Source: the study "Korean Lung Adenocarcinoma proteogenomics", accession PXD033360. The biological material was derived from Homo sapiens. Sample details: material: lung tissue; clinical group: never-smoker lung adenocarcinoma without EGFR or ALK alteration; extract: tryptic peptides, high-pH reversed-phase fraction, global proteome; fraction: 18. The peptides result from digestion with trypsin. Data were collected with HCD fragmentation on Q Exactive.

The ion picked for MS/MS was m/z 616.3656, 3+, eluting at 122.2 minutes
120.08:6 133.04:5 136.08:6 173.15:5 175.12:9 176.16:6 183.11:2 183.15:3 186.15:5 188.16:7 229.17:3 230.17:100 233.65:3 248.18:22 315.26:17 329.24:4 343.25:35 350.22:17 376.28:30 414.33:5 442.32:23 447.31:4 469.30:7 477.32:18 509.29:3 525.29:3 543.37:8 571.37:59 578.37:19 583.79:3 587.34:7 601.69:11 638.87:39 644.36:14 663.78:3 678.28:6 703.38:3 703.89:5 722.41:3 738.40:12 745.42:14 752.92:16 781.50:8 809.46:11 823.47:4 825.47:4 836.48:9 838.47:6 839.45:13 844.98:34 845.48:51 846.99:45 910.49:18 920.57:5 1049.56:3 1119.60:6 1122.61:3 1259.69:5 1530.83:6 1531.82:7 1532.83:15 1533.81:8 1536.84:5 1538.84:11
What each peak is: y1 = 376.28; y2 = 477.32; y3 = 578.37; y4 = 738.40; y5 = 839.45; y6 = 910.49; y9^2 = 638.87; y10^2 = 703.38; y11^2 = 752.92; b1 = 343.25; b2 = 442.32; b3 = 571.37; b5 = 781.50; b6^2 = 469.30; y7-NH3 = 1049.56; y7-NH3^2 = 525.29; y9-NH3 = 1259.69; b6-NH3 = 920.57; a1 = 315.26; a2 = 414.33; a3 = 543.37; imm C(cam) = 133.04; intact tag = 230.17
Leading candidate: (tmt)-LVEPLRATC(cam)TTK(tmt) (confidence 99%)
Modifications: a TMT 6/10/11-plex tag on the N-terminus, carbamidomethylation on C9 and a TMT 6/10/11-plex tag on K12 | Formula: C75[13C]8H145N19[15N]2O23S | Calculated mass: 1846.0752 Da | Share of listed intensity explained: 53% | Bonds covered: 10 of 11 | Source protein: Cullin-associated NEDD8-dissociated protein 1 (CAND1, Q86VP6) | Position in protein: 1145-1156 | Species: Homo sapiens | Order taken from the database: P4-L5